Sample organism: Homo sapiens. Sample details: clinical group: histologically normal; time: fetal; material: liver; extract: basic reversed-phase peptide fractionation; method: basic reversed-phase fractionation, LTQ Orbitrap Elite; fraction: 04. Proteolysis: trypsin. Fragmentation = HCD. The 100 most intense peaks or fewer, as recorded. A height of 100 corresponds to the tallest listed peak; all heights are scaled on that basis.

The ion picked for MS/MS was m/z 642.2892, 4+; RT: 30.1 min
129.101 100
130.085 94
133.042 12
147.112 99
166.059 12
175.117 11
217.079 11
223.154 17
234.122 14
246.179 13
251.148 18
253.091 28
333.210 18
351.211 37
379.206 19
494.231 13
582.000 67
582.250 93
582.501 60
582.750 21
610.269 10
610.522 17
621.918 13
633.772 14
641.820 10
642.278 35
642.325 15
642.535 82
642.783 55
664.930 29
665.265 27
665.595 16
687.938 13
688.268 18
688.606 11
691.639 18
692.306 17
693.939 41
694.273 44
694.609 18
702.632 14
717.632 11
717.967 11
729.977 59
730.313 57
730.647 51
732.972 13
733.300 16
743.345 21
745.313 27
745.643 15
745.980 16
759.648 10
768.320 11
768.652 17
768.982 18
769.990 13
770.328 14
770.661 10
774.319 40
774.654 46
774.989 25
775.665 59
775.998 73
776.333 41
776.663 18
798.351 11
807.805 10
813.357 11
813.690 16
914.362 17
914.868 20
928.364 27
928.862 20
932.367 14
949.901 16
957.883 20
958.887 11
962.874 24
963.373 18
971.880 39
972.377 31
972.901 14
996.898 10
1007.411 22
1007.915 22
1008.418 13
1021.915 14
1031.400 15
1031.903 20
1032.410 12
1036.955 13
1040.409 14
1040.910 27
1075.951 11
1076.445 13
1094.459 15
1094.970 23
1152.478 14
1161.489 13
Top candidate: GALHDENTC(cam)NRYC(cam)RDEIESVK
Chance of being right: 99%
Chemical formula: C103H164N34O39S2
Theoretical neutral mass: 2565.1336 Da
Share of listed intensity explained: 51%
From protein: Integrin beta-3 (ITGB3, P05106)
Position in protein: 649-669
Residues whose order the peaks leave open: G1-A2, E6-E18
Fragment annotation: y1 +K = 147.112; y2 +V = 246.179; y3 +S = 333.210; y16++ = 1036.955; y16+++ = 691.639; y17++ +D = 1094.459; y17+++ = 729.977; y18+++ +H = 775.665; y18++++ = 582.000; y19+++ +L = 813.357; y19++++ = 610.269; b4 = 379.206; b5 +D = 494.231; b18+++ = 745.313; b19+++ +S = 774.319; y1-H2O = 129.101; y1-NH3 = 130.085; a4 = 351.211; immonium C(cam) = 133.042; y18++++ M+1 = 582.250; y18++++ M+2 = 582.501; y18++++ M+3 = 582.750; y19++++ M+1 = 610.522; y17+++ M+1 = 730.313; y17+++ M+2 = 730.647; b18+++ M+1 = 745.643; b18+++ M+2 = 745.980; b19+++ M+1 = 774.654; b19+++ M+2 = 774.989; y18+++ M+1 = 775.998; y18+++ M+2 = 776.333; y18+++ M+3 = 776.663; y19+++ M+1 = 813.690; y17++ M+1 = 1094.970